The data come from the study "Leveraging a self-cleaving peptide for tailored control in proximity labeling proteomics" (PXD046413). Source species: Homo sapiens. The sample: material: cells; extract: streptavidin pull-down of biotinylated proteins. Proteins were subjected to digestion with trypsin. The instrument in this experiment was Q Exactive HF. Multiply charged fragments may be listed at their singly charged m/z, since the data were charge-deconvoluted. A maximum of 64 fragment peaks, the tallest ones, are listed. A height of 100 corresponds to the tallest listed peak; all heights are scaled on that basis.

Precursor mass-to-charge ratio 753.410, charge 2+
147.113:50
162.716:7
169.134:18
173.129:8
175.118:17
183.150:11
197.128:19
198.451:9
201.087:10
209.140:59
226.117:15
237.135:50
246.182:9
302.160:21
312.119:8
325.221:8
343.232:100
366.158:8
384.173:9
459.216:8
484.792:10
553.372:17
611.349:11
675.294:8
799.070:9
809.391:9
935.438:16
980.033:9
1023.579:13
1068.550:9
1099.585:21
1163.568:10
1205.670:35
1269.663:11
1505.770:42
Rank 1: HVM(ox)VNGPTTPIPVK
ID confidence: 0.99
PTMs: oxidation on M3; Explained intensity: 62%; Cleavages seen: 7 of 13; Observed mass: 1504.805 Da; Residues the ladder does not order: H1-V2, N5-T9, P10-I11
Annotation: 343.232 is y3 | 209.140 is a2 | 237.135 is b2 | 147.113 is y1 | 1099.585 is b11-CH4SO | 197.128 is int(PV) | 169.134 is int(PV-CO) | 553.372 is y5 | 935.438 is b9-H2O | 1023.579 is y10 | 1269.663 is y12 | 1163.568 is b11 | 384.173 is b3 | 246.182 is y2 | 366.158 is b3-H2O | 325.221 is y3-H2O